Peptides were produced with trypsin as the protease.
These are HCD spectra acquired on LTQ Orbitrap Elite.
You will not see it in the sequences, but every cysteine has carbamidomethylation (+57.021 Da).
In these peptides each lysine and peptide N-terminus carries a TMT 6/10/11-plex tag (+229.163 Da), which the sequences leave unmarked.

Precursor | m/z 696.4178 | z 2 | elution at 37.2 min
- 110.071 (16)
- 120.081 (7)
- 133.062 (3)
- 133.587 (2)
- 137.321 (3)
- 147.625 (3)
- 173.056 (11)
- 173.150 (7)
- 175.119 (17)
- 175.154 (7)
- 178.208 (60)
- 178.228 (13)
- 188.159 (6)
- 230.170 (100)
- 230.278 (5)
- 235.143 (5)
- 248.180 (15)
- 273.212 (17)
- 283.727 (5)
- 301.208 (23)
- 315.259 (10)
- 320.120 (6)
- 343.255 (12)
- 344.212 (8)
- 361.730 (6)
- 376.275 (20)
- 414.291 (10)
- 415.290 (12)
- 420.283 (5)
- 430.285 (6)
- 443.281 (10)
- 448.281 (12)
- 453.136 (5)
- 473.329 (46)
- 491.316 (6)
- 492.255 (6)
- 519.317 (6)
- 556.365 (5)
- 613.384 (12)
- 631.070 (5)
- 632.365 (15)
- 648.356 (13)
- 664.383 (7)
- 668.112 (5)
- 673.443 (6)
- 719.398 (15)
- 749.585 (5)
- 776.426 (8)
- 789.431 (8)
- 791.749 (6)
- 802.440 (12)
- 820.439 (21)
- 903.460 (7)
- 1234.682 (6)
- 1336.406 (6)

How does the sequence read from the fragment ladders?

From precursor m/z 696.4178 and charge 2+, the neutral mass comes to 1390.821 Da.

The y-ion series, read from the C-terminus, with a start of 19.018 (water plus a proton):
y1 376.275: +357.257 = K(+229.16)
y2 473.329: +97.054 = P
y4 673.443: +200.114 = a gap that fits L/I + S, or T + V (order open)
Delta mass, final y ion to intact peptide (MH+): 718.39 = an unassigned stretch

For the b series, read from the N-terminus and start from a proton (1.007):
b1 301.208: +300.201 = A with the terminal +229.16
b2 448.281: +147.073 = F
b3 519.317: +71.036 = A
b4 648.356: +129.039 = E
b5 719.398: +71.042 = A
b6 820.439: +101.041 = T
From: last b ion; to: whole peptide (MH+ - H2O); difference: 553.38 = an unassigned stretch

Joining the ladders at b 820.439 and y 473.329: 99.07 = V

matched_peptide = AFAEATVPK; calculated_mass = 1390.823 Da.

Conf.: 0.99
Marked peaks:
- y1, 376.275
- y2, 473.329
- y4, 673.443
- b1, 301.208
- b2, 448.281
- b3, 519.317
- b4, 648.356
- b5, 719.398
- b6, 820.439
- b6-H2O, 802.440
- a1, 273.212
- a2, 420.283
- a3, 491.316
- immonium F, 120.081
- intact tag, 230.170